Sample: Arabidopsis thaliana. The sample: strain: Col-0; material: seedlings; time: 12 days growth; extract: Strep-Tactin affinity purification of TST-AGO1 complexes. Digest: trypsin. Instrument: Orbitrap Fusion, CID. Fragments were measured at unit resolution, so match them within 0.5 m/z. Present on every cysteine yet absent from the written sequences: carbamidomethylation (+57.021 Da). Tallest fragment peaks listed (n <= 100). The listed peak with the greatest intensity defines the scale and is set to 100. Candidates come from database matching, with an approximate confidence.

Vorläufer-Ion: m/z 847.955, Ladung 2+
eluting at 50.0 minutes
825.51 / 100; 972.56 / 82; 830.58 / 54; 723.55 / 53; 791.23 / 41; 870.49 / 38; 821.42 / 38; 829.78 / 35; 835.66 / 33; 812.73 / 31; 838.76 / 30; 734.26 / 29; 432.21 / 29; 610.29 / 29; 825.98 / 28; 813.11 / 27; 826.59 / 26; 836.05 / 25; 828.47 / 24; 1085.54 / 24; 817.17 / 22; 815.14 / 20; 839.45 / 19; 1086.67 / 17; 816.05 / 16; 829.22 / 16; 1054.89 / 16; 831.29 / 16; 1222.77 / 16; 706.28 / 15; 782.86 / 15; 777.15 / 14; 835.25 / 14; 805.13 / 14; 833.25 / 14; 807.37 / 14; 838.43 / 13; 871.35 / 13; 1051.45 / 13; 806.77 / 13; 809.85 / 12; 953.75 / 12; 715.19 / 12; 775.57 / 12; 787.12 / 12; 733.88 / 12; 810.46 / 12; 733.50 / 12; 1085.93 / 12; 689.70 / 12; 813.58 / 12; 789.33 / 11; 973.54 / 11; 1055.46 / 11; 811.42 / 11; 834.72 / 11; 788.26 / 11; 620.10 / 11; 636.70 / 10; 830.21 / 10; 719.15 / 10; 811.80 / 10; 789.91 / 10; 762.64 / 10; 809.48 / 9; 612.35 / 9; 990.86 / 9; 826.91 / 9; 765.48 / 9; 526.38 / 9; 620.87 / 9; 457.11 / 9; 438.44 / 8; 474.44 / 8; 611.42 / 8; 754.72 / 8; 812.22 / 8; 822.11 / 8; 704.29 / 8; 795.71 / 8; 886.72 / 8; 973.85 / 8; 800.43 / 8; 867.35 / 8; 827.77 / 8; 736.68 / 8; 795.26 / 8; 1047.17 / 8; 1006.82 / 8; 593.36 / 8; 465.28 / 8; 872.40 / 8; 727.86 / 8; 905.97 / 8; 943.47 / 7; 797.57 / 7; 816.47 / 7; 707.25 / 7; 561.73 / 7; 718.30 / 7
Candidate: NGSTLHLFPSALPGGAR [0.99]
Matched intensity: 27%
Precursor neutral mass: 1693.895 Da
Order taken from the database: S3-L5, P9-R17
Labelled peaks:
- b_6-NH3, 593.36
- b_6, 610.29
- b_6 iso1, 611.42
- b_7, 723.55
- y_15 2+, 762.64
- y_16 2+, 791.23
- y_9, 825.51
- prec-H2O 2+, 838.76
- b_8, 870.49
- b_8 iso1, 871.35
- y_10, 972.56
- y_10 iso1, 973.54
- y_12, 1222.77